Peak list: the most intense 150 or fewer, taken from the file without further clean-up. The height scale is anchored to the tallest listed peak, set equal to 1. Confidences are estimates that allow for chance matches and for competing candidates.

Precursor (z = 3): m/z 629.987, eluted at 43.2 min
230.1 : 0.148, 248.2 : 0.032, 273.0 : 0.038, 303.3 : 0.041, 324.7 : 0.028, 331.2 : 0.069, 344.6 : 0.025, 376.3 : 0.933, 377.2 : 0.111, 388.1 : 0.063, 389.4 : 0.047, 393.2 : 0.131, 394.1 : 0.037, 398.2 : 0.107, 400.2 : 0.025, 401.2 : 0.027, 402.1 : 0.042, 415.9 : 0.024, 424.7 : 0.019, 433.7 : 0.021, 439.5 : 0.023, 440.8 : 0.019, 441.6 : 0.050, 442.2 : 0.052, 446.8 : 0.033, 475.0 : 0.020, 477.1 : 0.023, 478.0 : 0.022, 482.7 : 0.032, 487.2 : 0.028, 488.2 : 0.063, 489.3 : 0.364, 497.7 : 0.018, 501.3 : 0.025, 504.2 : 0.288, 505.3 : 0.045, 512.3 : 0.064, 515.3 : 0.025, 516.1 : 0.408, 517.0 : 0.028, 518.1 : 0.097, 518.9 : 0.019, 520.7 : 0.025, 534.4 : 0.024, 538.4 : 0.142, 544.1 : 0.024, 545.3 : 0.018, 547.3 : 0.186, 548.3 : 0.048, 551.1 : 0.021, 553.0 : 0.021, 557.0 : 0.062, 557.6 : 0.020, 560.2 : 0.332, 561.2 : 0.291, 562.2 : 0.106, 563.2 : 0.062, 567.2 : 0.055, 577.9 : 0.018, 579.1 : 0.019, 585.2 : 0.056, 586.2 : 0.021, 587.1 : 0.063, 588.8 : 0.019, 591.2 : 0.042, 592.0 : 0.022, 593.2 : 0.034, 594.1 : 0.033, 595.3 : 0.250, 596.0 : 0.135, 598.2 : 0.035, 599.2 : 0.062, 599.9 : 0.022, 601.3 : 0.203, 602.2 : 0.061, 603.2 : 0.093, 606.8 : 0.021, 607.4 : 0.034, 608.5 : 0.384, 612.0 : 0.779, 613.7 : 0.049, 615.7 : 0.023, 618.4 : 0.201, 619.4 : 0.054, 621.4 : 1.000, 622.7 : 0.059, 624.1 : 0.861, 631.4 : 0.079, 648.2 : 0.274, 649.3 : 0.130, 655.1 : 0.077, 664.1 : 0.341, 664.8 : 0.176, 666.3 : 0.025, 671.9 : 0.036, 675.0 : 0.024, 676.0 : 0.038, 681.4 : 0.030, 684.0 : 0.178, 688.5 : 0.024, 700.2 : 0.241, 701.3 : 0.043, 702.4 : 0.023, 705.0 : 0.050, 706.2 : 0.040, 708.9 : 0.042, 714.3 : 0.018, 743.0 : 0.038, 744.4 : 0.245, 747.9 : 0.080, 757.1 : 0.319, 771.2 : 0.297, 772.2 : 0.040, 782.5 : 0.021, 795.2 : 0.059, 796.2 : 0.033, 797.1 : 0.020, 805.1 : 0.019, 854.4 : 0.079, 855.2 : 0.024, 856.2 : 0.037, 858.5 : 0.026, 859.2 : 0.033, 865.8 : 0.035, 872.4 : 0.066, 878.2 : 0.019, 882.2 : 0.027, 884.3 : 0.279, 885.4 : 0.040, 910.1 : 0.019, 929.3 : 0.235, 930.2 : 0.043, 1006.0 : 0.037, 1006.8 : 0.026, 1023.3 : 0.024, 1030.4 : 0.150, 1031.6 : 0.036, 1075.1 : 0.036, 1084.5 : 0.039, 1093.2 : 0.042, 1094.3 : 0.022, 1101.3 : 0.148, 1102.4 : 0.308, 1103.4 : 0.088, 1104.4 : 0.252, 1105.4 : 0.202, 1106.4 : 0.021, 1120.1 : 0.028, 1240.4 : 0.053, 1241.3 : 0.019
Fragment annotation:
376.3  y1
504.2  y2
648.2  y4
398.2  y5++
700.2  y11++
393.2  b1
1240.4  b9
664.1  b10++
757.1  b12++
538.4  b8-H2O++
612.0  b9-H2O++
684.0  b11-H2O++
547.3  b3 or b8++
624.1  precursor-H2O+++
377.2  y1 isotope
394.1  b1 isotope
505.3  y2 isotope
649.3  y4 isotope
1241.3  b9 isotope
Ranking:
1) [TMT6plex]-YPGESDQSFSGQK[TMT6plex] [secure]
Formula: C77[13C]8H128N18[15N]2O28
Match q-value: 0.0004
Protein: E3 ubiquitin-protein ligase DZIP3 (Dzip3, Q7TPV2)
Position in protein: 301-313

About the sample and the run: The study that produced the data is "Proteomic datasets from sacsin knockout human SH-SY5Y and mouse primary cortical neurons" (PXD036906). This one is from Mus musculus. The digest was prepared with trypsin. Fragmentation = CID. Fragment tolerance: 0.5 m/z.